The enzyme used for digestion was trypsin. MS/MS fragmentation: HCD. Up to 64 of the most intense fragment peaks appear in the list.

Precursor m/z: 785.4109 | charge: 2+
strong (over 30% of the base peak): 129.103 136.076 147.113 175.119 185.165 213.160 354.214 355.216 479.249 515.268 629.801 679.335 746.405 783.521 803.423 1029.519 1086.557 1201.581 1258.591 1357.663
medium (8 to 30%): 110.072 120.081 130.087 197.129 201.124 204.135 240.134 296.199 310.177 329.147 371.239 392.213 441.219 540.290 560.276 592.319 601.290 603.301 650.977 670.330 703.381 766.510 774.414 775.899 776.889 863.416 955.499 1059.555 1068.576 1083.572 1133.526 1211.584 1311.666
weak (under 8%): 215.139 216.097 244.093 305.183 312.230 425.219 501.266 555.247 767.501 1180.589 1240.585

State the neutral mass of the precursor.
Take the m/z, subtract 1.00728, multiply what remains by 2, and you get 1568.807 Da.

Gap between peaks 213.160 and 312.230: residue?
Here the gap is 99.070, a match for valine (V) with its residue mass of 99.068.

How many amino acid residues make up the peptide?
The peptide is 17 residues long.

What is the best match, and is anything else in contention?
LVVGN[+0.9840]GPEGPGLSSTGK
P(correct): 0.99

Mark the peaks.
* 147.113 = y1
* 204.135 = y2
* 305.183 = y3
* 392.213 = y4
* 479.249 = y5
* 746.405 = y8
* 803.423 = y9
* 1029.519 = y11
* 515.268 = y11^2
* 1086.557 = y12
* 1201.581 = y13
* 601.290 = y13^2
* 1258.591 = y14
* 629.801 = y14^2
* 1357.663 = y15
* 679.335 = y15^2
* 213.160 = b2
* 312.230 = b3
* 129.103 = y1-H2O
* 130.087 = y1-NH3
* 1240.585 = y14-H2O
* 670.330 = y15-H2O^2
* 185.165 = a2
* 776.889 = parent-NH3^2
* 201.124 = int LS
* 329.147 = int VGN[+0.9840]G

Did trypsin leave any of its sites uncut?
Zero.